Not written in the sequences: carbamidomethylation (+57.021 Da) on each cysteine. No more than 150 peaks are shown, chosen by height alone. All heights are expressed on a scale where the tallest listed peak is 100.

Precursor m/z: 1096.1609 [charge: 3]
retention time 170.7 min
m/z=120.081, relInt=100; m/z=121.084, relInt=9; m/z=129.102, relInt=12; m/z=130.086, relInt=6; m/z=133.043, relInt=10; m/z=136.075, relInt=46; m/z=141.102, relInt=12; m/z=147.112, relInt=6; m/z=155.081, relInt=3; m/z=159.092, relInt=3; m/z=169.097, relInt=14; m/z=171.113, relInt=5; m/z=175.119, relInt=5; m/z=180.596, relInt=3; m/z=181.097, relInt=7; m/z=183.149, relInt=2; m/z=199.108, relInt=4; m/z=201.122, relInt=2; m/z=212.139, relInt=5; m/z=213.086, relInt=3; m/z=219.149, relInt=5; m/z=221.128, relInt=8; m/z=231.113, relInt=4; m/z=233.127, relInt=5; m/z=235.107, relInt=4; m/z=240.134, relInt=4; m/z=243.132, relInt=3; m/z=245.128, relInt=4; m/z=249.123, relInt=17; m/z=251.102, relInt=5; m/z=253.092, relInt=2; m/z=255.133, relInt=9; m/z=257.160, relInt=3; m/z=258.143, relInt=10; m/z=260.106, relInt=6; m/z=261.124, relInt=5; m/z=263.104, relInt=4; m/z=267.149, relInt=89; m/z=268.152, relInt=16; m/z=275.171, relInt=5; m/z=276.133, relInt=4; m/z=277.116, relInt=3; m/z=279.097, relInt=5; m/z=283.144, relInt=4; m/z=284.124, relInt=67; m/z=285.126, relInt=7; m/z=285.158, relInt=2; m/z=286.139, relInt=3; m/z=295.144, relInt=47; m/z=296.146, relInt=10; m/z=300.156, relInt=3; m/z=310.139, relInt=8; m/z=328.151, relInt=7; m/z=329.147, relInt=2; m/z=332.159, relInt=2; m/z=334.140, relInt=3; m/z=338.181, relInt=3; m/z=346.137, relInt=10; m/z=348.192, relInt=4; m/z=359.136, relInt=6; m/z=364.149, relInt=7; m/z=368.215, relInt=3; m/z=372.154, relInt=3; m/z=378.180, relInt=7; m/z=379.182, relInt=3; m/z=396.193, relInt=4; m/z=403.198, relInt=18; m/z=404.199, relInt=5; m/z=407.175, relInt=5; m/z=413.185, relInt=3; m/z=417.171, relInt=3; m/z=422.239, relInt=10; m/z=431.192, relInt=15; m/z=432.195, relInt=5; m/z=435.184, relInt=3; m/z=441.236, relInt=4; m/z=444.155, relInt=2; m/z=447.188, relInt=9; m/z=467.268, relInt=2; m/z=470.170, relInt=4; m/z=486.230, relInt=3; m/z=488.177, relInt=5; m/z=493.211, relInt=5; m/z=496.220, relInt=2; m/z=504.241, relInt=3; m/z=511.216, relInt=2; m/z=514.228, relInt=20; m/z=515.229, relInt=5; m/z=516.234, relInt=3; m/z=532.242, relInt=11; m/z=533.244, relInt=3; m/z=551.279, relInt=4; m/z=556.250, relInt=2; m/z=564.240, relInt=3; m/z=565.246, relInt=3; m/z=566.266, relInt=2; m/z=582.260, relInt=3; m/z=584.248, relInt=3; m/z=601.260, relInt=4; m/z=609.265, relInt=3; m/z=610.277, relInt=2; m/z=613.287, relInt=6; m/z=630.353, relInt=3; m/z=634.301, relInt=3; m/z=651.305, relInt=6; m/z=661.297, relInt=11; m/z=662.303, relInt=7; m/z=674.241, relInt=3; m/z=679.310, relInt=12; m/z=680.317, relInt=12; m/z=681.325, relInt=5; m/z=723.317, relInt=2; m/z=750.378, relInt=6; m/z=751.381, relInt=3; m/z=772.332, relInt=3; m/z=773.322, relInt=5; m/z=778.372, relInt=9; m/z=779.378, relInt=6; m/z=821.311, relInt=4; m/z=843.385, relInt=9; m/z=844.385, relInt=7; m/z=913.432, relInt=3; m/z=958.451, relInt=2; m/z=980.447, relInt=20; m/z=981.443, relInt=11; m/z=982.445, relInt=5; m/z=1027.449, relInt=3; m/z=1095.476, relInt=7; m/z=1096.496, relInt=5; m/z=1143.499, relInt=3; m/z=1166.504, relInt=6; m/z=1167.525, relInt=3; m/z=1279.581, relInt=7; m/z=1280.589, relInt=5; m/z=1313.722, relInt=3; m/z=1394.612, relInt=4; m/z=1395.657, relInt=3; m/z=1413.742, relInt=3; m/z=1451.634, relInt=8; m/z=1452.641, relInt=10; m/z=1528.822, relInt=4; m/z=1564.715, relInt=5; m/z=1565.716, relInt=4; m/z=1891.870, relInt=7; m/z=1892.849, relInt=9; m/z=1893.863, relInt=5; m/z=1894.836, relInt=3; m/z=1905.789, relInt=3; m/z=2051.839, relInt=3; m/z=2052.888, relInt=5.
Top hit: FFYPADFTFVCPTELGDLADHYEEFQK, probability 0.99
Mods: only the fixed ones | Precursor error: -1.0 ppm | Matched intensity: 73% | Cleavages seen: 14 of 26 | Source protein: Alkyl hydroperoxide reductase C (ahpC, B4ETU3) | Taxon: Proteus mirabilis | Specificity: one end was not made by the enzyme | Order not shown by the fragments: Y3-C11, P12-E14, A19-D20
Ion assignments:
120.081 → imm F
121.084 → imm F isotope
129.102 → y1-H2O
130.086 → y1-NH3
133.043 → imm C(cam)
136.075 → imm Y
141.102 → int. PA-CO
147.112 → y1
169.097 → int. PA
171.113 → int. LG
181.097 → int. PT-H2O
199.108 → int. PT
221.128 → int. FT-CO
231.113 → int. FT-H2O
233.127 → int. YP-CO
235.107 → int. DF-CO
243.132 → int. EL
249.123 → int. FT
253.092 → int. DH
257.160 → y2-H2O
258.143 → y2-NH3
260.106 → int. VC
261.124 → int. YP
263.104 → int. DF
267.149 → a2
268.152 → a2 isotope
275.171 → y2
276.133 → int. FQ
277.116 → int. EF
284.124 → int. PAD
285.126 → int. PAD isotope
286.139 → int. LGD
295.144 → b2
296.146 → b2 isotope
300.156 → int. ELG
310.139 → int. PTE-H2O
328.151 → int. PTE
332.159 → int. YPA
334.140 → int. ADF
346.137 → int. DFT-H2O
348.192 → int. TFV
359.136 → int. CPT
364.149 → int. DFT
378.180 → int. FTF-H2O
379.182 → int. FTF-H2O isotope
396.193 → int. FTF
407.175 → int. FVC
413.185 → y6-H2O 2+
422.239 → y3
431.192 → int. PADF
432.195 → int. PADF isotope
435.184 → int. ADFT
441.236 → int. PTEL
447.188 → int. YPAD
488.177 → int. CPTE
511.216 → int. DFTF
532.242 → int. PADFT
533.244 → int. PADFT isotope
551.279 → y4
679.310 → int. PADFTF
680.317 → y5
681.325 → y5 isotope
723.317 → b6-H2O
843.385 → y6
844.385 → y6 isotope
980.447 → y7
981.443 → y7 isotope
982.445 → y7 2nd isotope
1166.504 → y9
1279.581 → y10
1280.589 → y10 isotope
1394.612 → y11
1451.634 → y12
1452.641 → y12 isotope
1564.715 → y13
1565.716 → y13 isotope
1891.870 → y16
1892.849 → b16
1893.863 → b16 isotope

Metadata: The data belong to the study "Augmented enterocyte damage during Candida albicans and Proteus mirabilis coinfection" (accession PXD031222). Organisms in this study: Candida albicans and Proteus mirabilis HI4320. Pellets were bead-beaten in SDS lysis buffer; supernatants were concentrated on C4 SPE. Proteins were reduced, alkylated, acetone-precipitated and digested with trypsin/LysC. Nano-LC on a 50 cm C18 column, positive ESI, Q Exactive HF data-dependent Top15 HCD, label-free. Conditions of this sample: strain: HI4320; medium: KBM cell culture medium; treatment: none (unconditioned medium); time: 5 h. The proteins were cleaved with trypsin. Data were collected on Q Exactive HF.